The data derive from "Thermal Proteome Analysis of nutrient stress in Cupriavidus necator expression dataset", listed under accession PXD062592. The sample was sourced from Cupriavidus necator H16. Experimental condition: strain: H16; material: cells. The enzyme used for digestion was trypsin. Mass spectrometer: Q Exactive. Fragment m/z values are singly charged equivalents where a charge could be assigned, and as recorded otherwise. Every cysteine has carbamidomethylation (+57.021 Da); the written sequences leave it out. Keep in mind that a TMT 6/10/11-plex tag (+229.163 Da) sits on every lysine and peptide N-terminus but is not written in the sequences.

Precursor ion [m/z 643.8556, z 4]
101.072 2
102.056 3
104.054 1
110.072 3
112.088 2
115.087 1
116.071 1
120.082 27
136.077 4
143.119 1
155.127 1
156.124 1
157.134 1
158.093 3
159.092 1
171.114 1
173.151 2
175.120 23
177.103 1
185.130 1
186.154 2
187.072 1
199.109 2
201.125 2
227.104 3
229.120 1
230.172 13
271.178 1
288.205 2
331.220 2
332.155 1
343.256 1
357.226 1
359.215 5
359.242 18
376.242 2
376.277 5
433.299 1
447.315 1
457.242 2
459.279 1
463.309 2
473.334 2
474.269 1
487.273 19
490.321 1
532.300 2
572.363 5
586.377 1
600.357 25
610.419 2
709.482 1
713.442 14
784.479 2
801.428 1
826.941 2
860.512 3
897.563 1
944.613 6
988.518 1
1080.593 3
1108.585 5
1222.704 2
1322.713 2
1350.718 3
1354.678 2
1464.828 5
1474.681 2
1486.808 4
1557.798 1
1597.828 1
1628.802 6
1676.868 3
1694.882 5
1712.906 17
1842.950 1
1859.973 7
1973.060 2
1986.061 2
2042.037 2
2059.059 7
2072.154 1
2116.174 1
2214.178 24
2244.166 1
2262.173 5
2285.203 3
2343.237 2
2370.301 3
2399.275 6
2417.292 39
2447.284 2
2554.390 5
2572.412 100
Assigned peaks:
y_1 +R	175.12
y_2 +L	288.21
y_3 +A	359.24
y_4 +D	474.27
y_6 +KI	944.61
y_8 +YD	1222.70
y_10 +IE[Cation:Na]	1486.81
y_12 +PE	1712.91
y_13 +F	1859.97
y_14 +I	1973.06
b_1 +E	359.22
b_2 +Q	487.27
b_3 +I	600.36
b_4 +I	713.44
b_5 +F	860.51
b_9	1350.72
b_11 +YD	1628.80
b_12 +K	1986.06
b_14 +ID	2214.18
b_15 +A	2285.20
y_1-NH3	158.09
y_2-NH3	271.18
y_4-NH3	457.24
y_13-NH3	1842.95
a_1	331.22
a_2	459.28
a_3	572.36
precursor	2572.41
AL-CO internal	157.13
AL internal	185.13
DA internal	187.07
PE-CO internal	199.11
ID-CO internal	201.13
PE internal	227.10
ID internal	229.12
DKI internal	586.38
immonium Q	101.07
immonium E	102.06
immonium R-NH3	112.09
immonium F	120.08
immonium Y	136.08
intact tag	230.17
Leading candidate: EQIIFPEIEYDKIDALR with a sodium ion in place of a proton (+21.982 Da) (unlocalised)
Confidence in the match: highly likely
From protein: Large ribosomal subunit protein uL5 (rplE, Q0K631)
Location: 135-151
Protein's organism: Cupriavidus necator
Neutral mass: 2571.393 Da